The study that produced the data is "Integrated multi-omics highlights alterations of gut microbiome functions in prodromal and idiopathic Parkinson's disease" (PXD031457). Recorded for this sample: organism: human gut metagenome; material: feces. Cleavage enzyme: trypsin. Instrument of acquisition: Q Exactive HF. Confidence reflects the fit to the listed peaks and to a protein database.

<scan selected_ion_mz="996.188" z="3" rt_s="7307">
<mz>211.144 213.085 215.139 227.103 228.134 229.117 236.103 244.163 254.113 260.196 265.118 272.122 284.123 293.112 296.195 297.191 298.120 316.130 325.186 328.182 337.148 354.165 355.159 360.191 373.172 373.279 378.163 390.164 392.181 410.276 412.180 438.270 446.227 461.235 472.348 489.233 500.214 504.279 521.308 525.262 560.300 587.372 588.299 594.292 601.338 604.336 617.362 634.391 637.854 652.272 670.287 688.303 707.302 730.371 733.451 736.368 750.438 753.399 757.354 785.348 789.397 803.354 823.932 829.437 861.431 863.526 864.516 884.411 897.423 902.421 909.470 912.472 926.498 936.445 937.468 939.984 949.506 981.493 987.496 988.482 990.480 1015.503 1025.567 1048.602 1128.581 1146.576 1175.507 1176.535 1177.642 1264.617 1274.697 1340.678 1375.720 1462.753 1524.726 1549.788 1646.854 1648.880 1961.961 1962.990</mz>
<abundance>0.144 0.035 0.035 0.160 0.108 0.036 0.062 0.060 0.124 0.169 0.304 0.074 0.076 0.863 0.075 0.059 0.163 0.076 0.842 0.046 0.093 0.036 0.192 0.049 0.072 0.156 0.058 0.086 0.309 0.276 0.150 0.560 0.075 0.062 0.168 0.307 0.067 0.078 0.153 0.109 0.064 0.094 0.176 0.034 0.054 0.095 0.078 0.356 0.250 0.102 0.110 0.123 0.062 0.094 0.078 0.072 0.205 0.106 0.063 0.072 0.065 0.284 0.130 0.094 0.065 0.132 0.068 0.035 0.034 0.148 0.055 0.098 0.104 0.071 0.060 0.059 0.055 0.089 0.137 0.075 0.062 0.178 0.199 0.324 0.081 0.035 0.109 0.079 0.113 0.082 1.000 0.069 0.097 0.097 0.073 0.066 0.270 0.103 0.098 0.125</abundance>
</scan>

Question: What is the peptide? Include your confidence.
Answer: YEVPVPLNIPSMPSSTPEGQLYDVLIK, 0.99

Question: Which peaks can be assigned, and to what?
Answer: [(260.196, "y2"), (373.279, "y3"), (472.348, "y4"), (587.372, "y5"), (750.438, "y6"), (863.526, "y7"), (1048.602, "y9"), (1177.642, "y10"), (1274.697, "y11"), (637.854, "y11++"), (1375.720, "y12"), (1462.753, "y13"), (1549.788, "y14"), (1646.854, "y15"), (823.932, "y15++"), (1961.961, "y18"), (981.493, "y18++"), (293.112, "b2"), (392.181, "b3"), (489.233, "b4"), (588.299, "b5"), (912.472, "b8"), (1025.567, "b9"), (1340.678, "b12"), (265.118, "a2"), (461.235, "a4"), (211.144, "int. PL"), (227.103, "int. PE"), (228.134, "int. LN"), (229.117, "int. EV"), (254.113, "int. PSS-H2O"), (272.122, "int. PSS"), (284.123, "int. PEG"), (296.195, "int. VPV"), (298.120, "int. PSM-H2O"), (316.130, "int. PSM"), (325.186, "int. PLN"), (373.172, "int. PSST"), (378.163, "int. YDV"), (412.180, "int. PEGQ"), (438.270, "int. PLNI"), (500.214, "int. PSMPS"), (521.308, "int. PVPLN"), (525.262, "int. PEGQL"), (634.391, "int. PVPLNI")]

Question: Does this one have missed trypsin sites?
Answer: There are none.

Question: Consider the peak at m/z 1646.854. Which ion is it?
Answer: m/z: 1646.854 | Ion: y15 | Description: the last 15 residues (PSSTPEGQLYDVLIK), charge 1+

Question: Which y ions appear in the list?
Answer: y2, y3, y4, y5, y6, y7, y9, y10, y11, y12, y13, y14, y15 and y18.

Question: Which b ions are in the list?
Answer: b2, b3, b4, b5, b8, b9 and b12.